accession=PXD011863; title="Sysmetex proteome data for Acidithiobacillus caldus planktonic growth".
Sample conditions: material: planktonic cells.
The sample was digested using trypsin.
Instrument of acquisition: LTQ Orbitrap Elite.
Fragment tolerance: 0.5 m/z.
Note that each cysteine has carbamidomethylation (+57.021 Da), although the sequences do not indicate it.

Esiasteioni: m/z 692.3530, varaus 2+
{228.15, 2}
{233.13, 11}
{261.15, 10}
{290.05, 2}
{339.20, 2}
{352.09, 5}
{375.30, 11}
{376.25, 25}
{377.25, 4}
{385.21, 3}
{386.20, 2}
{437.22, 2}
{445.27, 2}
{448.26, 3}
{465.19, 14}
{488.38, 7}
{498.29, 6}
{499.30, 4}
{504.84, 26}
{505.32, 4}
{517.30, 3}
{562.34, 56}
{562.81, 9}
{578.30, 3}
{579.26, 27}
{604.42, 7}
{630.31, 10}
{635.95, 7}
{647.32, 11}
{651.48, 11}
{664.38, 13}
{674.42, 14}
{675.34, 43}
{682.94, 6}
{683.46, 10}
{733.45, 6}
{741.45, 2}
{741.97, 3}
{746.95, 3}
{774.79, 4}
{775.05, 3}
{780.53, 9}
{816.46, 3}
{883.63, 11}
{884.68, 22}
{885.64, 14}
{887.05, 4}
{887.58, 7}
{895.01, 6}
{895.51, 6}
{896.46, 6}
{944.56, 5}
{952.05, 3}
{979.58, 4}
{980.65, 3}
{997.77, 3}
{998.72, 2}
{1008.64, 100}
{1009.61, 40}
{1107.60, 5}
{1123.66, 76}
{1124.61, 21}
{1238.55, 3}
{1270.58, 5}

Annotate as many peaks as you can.
1008.64 is y8; 1123.66 is y9; 562.34 is y9^2; 504.84 is y8^2; 376.25 is b3; 1124.61 is y9+i; 233.13 is a2; 651.48 is y5; 375.30 is y3; 261.15 is b2; 683.46 is precursor-H2O^2; 780.53 is y6; 488.38 is y4; 635.95 is y10^2; 604.42 is b5; 733.45 is b6; 896.46 is b7; 377.25 is b3+i; 445.27 is a4

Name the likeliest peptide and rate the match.
IFDPMEYLSLR
Probability correct: 0.99
Competing matches: nothing close